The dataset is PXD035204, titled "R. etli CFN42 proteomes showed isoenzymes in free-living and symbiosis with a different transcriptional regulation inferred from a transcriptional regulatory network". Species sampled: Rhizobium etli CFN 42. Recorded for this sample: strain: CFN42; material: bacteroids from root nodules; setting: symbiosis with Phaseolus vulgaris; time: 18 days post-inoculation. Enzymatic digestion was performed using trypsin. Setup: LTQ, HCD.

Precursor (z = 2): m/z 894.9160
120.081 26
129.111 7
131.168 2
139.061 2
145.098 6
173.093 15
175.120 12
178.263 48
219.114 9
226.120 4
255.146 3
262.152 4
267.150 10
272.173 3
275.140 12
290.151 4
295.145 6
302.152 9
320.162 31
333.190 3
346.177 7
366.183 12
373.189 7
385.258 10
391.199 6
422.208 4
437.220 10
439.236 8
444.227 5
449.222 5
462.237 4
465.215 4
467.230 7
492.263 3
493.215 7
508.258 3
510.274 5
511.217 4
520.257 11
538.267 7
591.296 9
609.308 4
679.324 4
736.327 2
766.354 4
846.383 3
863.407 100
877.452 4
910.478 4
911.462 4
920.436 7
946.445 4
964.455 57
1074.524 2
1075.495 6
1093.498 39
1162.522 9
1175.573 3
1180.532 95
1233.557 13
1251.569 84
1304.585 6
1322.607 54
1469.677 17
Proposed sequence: TAFFAASETPSSVC[+57.0215]ASR
Estimated probability: 0.99
Elemental formula: C76H117N21O27S; Share of listed intensity explained: 80%; Bond coverage: 13 of 16; Neutral mass: 1787.817 Da
Annotated peaks:
175.120 y1
262.152 y2
333.190 y3
679.324 y6
766.354 y7
863.407 y8
964.455 y9
1093.498 y10
1180.532 y11
1251.569 y12
1322.607 y13
1469.677 y14
173.093 b2
320.162 b3
467.230 b4
538.267 b5
609.308 b6
846.383 y8-17
946.445 y9-18
1075.495 y10-18
1162.522 y11-18
1233.557 y12-18
1304.585 y13-18
302.152 b3-18
449.222 b4-18
520.257 b5-18
591.296 b6-18
145.098 a2
439.236 a4
510.274 a5
219.114 AF internal
267.150 FF-28 internal
290.151 FAA internal
295.145 FF internal
366.183 AFF internal
437.220 AFFA internal
120.081 imm. F